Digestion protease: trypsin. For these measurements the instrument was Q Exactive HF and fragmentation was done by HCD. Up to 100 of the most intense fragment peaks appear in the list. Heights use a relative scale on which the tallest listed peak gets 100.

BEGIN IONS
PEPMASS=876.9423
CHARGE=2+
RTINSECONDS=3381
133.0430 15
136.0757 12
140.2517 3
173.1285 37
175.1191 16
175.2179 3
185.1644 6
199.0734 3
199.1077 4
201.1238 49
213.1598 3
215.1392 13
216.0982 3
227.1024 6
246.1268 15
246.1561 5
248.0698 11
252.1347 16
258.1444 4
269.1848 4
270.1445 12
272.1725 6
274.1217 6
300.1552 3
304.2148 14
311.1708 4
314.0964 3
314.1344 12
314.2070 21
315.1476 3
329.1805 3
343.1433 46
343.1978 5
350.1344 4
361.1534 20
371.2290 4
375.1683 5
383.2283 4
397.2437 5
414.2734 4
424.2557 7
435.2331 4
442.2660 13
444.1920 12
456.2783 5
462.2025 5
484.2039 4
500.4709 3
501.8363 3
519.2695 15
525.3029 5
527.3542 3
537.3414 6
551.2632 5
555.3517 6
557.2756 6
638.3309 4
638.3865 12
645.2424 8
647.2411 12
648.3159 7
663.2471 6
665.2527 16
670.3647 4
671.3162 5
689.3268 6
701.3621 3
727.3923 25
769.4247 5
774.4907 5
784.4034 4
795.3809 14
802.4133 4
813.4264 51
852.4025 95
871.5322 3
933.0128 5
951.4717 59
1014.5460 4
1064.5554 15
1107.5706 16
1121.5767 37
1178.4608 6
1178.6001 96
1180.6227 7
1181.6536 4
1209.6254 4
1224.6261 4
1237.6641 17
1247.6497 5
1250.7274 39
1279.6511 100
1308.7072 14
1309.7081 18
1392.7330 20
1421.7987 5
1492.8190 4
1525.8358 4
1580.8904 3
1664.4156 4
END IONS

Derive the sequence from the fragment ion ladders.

Given a precursor m/z of 876.9423 and a charge of 2+, the neutral mass equals 1751.870 Da.

The y ions, taken from the C-terminus, build up from water plus a proton (19.018):
y1 175.1191: +156.1013 = R
y2 246.1561: +71.0370 = A
y4 519.2695: +273.1134 = a gap that could be C(+57.02) + L/I, or S + W
y5 648.3159: +129.0464 = E
y6 795.3809: +147.0650 = F
y7 852.4025: +57.0216 = G
y8 951.4717: +99.0692 = V
y9 1064.5554: +113.0837 = L/I
y10 1121.5767: +57.0213 = G
y11 1178.6001: +57.0234 = G
y12 1279.6511: +101.0510 = T
y13 1392.7330: +113.0819 = L/I
Subtracting the last y ion from MH+: 360.14 = residues left unassigned

Starting from a proton (1.007), the b series reads from the N-terminus:
b2 201.1238: +200.1165 = a gap that could be L/I + S, or T + V
b3 361.1534: +160.0296 = C(+57.02)
b ion 689.3268: +328.1734 = residues left unassigned
b ion 802.4133: +113.0865 = L/I

Together the steps give <200.1165>C(cam)LTGGLVGFE<273.1134>AR, with each open stretch written as its mass. I and L are not distinguished.

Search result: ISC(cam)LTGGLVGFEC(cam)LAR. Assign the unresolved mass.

The gap of 200.1165 is IS, calculated 200.116.
The gap of 273.1134 is C(cam)L, calculated 273.115.
Total: 1751.870 Da calculated, 1751.870 Da from the precursor.

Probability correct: 0.99
Assigned peaks: 175.1191 is y1, 246.1561 is y2, 519.2695 is y4, 648.3159 is y5, 795.3809 is y6, 852.4025 is y7, 951.4717 is y8, 1064.5554 is y9, 1121.5767 is y10, 1178.6001 is y11, 1279.6511 is y12, 1392.7330 is y13, 201.1238 is b2, 361.1534 is b3, 689.3268 is b7, 802.4133 is b8, 343.1433 is b3-H2O, 557.2756 is b5-H2O, 671.3162 is b7-H2O, 784.4034 is b8-H2O, 173.1285 is a2, 185.1644 is internal-LV-CO, 213.1598 is internal-LV, 215.1392 is internal-LT, 216.0982 is internal-TGG, 246.1268 is internal-C(cam)L-CO, 248.0698 is internal-SC(cam), 274.1217 is internal-C(cam)L, 329.1805 is internal-LTGG, 375.1683 is internal-C(cam)LT, 462.2025 is internal-SC(cam)LT, 133.0430 is C(cam) immonium